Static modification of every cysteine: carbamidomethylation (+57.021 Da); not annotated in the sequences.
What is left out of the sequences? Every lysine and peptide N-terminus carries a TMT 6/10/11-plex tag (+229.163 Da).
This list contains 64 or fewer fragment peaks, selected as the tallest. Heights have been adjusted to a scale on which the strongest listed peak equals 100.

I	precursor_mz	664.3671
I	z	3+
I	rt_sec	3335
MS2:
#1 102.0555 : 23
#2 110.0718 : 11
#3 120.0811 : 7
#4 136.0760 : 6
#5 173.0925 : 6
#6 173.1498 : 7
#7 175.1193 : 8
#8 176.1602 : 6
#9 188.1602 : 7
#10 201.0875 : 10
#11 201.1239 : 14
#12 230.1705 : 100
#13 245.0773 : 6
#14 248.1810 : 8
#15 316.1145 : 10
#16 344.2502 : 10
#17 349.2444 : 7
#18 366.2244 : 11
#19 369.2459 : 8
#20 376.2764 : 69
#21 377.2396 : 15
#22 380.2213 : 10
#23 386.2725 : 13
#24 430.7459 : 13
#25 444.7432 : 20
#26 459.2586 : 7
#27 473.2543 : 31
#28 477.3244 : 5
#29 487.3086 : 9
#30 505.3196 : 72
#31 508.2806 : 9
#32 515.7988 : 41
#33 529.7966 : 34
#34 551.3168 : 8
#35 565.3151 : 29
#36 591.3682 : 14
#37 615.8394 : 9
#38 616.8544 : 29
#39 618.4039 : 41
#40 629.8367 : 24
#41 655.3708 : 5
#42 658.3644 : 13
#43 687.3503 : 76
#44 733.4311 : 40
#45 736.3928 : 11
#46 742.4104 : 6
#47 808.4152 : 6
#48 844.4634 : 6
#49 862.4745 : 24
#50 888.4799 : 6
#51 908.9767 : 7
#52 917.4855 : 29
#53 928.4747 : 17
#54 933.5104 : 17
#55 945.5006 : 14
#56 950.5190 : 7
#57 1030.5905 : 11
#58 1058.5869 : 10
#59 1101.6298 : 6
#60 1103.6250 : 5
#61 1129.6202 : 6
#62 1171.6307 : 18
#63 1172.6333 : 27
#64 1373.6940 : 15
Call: RPFEEGLAEDIEK
Reliability: 99%
Competing matches: none in contention
Molecular formula: C83[13C]8H145N19[15N]2O28
Calculated mass: 1990.0777 Da
Precursor mass error: +0.9 ppm
Bond coverage: 10 of 12
Protein match: Eukaryotic translation elongation factor 2 (EEF2, A0A669D405)
Residues: 607-619
Termini: one end was not made by the enzyme
Ion assignments: immonium E 102.0555; immonium F 120.0811; internal-AE-CO 173.0925; internal-AE 201.0875; intact tag 230.1705; internal-ED 245.0773; internal-EEG 316.1145; y1 376.2764; b4++ 380.2213; b1 386.2725; b5++ 444.7432; b6++ 473.2543; y2-H2O 487.3086; y2 505.3196; b7++ 529.7966; b8++ 565.3151; y3 618.4039; b9++ 629.8367; prec-H2O+++ 658.3644; b10++ 687.3503; y4 733.4311; b4-NH3 742.4104; b12++ 808.4152; y5-H2O 844.4634; y5 862.4745; b5 888.4799; b6-NH3 928.4747; y6 933.5104; b6 945.5006; a7 1030.5905; b7 1058.5869; a8 1101.6298; y8 1103.6250; b8 1129.6202; b10 1373.6940

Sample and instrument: Species: Oreochromis niloticus niloticus. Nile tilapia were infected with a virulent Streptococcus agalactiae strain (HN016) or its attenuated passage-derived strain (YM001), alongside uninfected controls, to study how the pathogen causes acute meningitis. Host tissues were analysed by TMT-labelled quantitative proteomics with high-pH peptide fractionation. Experimental condition: fraction: 5. Cleaved with trypsin. Measured on Q Exactive (HCD).